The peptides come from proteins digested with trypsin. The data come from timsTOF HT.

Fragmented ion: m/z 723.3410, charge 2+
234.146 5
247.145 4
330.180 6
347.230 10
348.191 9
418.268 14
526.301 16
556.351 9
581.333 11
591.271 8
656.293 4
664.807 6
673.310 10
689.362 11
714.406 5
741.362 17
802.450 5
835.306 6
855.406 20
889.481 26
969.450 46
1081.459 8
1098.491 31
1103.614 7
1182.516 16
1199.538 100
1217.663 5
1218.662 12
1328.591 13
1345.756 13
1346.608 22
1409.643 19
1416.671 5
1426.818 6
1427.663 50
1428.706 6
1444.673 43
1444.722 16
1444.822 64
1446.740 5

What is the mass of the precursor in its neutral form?
A neutral mass of 1444.667 Da follows from (m/z − 1.00728) × 2.

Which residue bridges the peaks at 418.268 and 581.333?
The gap comes to 163.065. The residue that fits is tyrosine (Y), residue mass 163.063.

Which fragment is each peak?
234.15: y2 | 247.15: b2 | 330.18: b3-H2O | 347.23: y3 | 348.19: b3 | 418.27: y4 | 581.33: y5 | 664.81: y11-H2O^2 | 741.36: y6 | 855.41: y7 | 969.45: y8 | 1098.49: y9 | 1182.52: y10-NH3 | 1199.54: y10 | 1328.59: y11-H2O | 1346.61: y11

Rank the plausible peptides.
VFTENNC(cam)YAISK (prob. 99%)

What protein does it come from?
Gliding motility-associated C-terminal domain-containing protein (D1632_03315, A0A3M7LE62), residues 441 to 452 (not unique: other genes encoding it, 1).

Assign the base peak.
The peak at m/z 1199.538 is y10: the last 10 residues (TENNCYAISK), charge 1+.

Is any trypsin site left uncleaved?
No, none.